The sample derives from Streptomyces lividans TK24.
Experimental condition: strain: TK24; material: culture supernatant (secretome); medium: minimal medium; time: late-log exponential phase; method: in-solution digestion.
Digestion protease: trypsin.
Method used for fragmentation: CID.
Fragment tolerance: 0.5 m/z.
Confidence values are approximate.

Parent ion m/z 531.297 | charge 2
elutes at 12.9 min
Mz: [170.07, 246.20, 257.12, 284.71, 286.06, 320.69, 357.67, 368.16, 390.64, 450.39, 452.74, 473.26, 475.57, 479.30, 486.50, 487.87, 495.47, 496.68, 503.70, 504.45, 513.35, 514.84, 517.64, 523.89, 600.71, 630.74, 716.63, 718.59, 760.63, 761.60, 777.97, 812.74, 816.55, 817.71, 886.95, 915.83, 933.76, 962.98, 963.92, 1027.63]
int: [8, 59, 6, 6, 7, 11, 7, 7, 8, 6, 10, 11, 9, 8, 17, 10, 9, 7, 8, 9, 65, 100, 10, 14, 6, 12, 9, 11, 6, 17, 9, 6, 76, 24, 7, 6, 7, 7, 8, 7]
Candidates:
- VSDGKLTDVK - probable, 95%
Modified residues: none; Calculated monoisotopic mass: 1060.5764 Da; Share of listed intensity explained: 27%; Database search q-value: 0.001; Neutral mass: 1060.579 Da; Residues whose order the peaks leave open: V1-D3, G4-D8, V9-K10
Identified fragments:
170.07	b2-NH3+
246.20	y2+
760.63	y7+
816.55	b8+
817.71	b8+ 13C